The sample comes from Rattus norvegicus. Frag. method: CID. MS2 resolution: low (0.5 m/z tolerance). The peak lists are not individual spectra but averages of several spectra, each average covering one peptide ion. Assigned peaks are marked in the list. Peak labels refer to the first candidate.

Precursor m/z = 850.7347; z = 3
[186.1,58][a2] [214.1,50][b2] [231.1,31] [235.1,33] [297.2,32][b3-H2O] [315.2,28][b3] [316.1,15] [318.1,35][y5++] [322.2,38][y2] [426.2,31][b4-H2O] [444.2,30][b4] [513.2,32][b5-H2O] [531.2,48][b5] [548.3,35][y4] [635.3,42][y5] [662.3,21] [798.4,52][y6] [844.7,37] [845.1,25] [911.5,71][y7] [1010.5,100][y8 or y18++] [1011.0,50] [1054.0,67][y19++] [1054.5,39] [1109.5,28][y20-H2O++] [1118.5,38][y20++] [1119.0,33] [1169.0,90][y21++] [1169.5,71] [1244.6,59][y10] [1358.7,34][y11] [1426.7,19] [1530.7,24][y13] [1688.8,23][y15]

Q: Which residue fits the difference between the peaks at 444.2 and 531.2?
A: The gap amounts to 87.0; the matching residue is serine (S) at residue mass 87.0.

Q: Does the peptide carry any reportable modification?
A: Modifications to report: none.

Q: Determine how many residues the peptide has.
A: It has 23 residues.

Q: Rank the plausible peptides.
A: NVTESPSFSAGDNPHVLYSPEFR [99%]

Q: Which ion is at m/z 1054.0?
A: m/z 1054.0 is labelled y19++, which refers to the last 19 residues (SPSFSAGDNPHVLYSPEFR), charge 2+.